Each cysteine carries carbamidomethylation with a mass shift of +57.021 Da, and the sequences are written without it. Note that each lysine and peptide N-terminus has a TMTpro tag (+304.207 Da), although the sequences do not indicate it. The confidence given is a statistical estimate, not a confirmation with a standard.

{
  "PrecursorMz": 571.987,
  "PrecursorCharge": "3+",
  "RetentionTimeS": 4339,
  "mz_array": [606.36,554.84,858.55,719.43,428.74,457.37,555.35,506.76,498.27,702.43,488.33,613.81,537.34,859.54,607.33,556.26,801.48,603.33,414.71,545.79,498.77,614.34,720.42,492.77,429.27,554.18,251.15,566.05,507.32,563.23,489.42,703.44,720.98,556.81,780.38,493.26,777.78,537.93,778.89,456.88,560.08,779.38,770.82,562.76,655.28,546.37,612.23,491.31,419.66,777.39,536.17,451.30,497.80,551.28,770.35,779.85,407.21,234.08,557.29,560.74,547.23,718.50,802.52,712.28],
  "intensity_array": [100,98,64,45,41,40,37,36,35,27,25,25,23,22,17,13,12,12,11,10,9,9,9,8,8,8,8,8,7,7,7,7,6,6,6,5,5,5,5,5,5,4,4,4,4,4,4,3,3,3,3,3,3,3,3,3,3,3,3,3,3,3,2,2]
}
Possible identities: {"GEDLHGVVDTLVR": "confident, 99%"}
Modified residues: only the fixed ones | Molecular formula: C68[13C]7H125N19[15N]2O24 | Theoretical neutral mass: 1712.9382 Da | Share of listed intensity explained: 71% | Bond coverage: 9 of 12 | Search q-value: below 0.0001
Explained peaks: 428.74 (b5 2+) | 457.37 (b6 2+) | 488.33 (y4) | 489.42 (y4 isotope) | 491.31 (b2) | 498.27 (y9 2+) | 506.76 (b7 2+) | 545.79 (y10-H2O 2+) | 554.84 (y10 2+) | 603.33 (y5) | 606.36 (b3) | 607.33 (b3 isotope) | 613.81 (b9 2+) | 702.43 (y6) | 703.44 (y6 isotope) | 719.43 (b4) | 720.42 (b4 isotope) | 720.98 (b11 2+) | 801.48 (y7) | 802.52 (y7 isotope) | 858.55 (y8) | 859.54 (y8 isotope)

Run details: Sample from Streptomyces formicae. The sample: material: whole-cell biomass; medium: SFM agar; time: 5 days growth. Digestion of the proteins employed trypsin. The measurements used Orbitrap Eclipse as the mass spectrometer and CID for fragmentation. Fragment m/z values are accurate only to about 0.5.